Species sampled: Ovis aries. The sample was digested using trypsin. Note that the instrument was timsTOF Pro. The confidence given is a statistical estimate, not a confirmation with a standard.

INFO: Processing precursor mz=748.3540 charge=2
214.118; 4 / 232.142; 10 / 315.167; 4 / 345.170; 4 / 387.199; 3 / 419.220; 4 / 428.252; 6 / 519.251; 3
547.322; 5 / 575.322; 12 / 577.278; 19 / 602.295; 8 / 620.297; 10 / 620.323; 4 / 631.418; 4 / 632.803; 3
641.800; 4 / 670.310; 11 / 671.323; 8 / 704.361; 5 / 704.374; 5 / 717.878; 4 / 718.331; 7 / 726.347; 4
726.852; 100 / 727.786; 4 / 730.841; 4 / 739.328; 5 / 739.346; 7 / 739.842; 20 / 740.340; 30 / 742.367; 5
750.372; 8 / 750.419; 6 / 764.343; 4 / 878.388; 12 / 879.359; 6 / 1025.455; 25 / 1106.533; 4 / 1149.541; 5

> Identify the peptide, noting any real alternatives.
{"[+43.0058]-LGEKFEETTADGR": "strong"}

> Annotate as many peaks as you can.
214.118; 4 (b2) / 232.142; 10 (y2) / 315.167; 4 (a3) / 345.170; 4 (?) / 387.199; 3 (?) / 419.220; 4 (?) / 428.252; 6 (?) / 519.251; 3 (y5)
547.322; 5 (?) / 575.322; 12 (?) / 577.278; 19 (y10++) / 602.295; 8 (y6-H2O) / 620.297; 10 (y6) / 620.323; 4 (?) / 631.418; 4 (?) / 632.803; 3 (y11-H2O++)
641.800; 4 (y11++) / 670.310; 11 (y12++) / 671.323; 8 (?) / 704.361; 5 (?) / 704.374; 5 (?) / 717.878; 4 (?) / 718.331; 7 (?) / 726.347; 4 (?)
726.852; 100 (?) / 727.786; 4 (?) / 730.841; 4 (?) / 739.328; 5 (?) / 739.346; 7 (precursor-H2O++) / 739.842; 20 (precursor-NH3++) / 740.340; 30 (precursor-NH3++ 13C) / 742.367; 5 (?)
750.372; 8 (?) / 750.419; 6 (?) / 764.343; 4 (?) / 878.388; 12 (y8) / 879.359; 6 (?) / 1025.455; 25 (y9) / 1106.533; 4 (?) / 1149.541; 5 (b10)

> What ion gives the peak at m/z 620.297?
m/z 620.297 is assigned as y6, that is, the last 6 residues (TTADGR), charge 1+.